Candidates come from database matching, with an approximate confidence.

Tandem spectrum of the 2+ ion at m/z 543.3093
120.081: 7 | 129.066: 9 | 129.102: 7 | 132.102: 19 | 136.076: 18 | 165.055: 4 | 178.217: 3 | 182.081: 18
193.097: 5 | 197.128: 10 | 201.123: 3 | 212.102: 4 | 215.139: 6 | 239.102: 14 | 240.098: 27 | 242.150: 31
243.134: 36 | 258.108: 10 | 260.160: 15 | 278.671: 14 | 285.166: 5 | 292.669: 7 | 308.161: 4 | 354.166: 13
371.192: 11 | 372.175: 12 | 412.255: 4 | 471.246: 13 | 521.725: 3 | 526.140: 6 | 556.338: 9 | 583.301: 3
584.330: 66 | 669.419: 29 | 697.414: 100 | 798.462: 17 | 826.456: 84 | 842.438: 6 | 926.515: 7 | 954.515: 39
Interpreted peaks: 132.102 y1 | 260.160 y2 | 285.166 b2 | 471.246 b3 | 584.330 b4 | 292.669 b4++ | 697.414 b5 | 826.456 b6 | 954.515 b7 | 242.150 y2-H2O | 243.134 y2-NH3 | 371.192 y3-H2O | 372.175 y3-NH3 | 556.338 a4 | 669.419 a5 | 798.462 a6 | 926.515 a7 | 240.098 EQ-H2O internal | 258.108 EQ internal
ID: RQWLIEQI
Confidence: 0.99
PTMs: none
Calculated monoisotopic mass: 1084.6029 Da
Precursor error: +1.0 ppm
Matched intensity: 77%
Cleavages seen: 6 of 7
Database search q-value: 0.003
Observed mass: 1084.604 Da

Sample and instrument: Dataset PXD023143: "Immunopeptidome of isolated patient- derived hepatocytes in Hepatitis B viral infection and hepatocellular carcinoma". Organism of origin: Homo sapiens. Digestion protocol: none (no protease). Fragmentation by HCD; spectra measured on Orbitrap Fusion Lumos.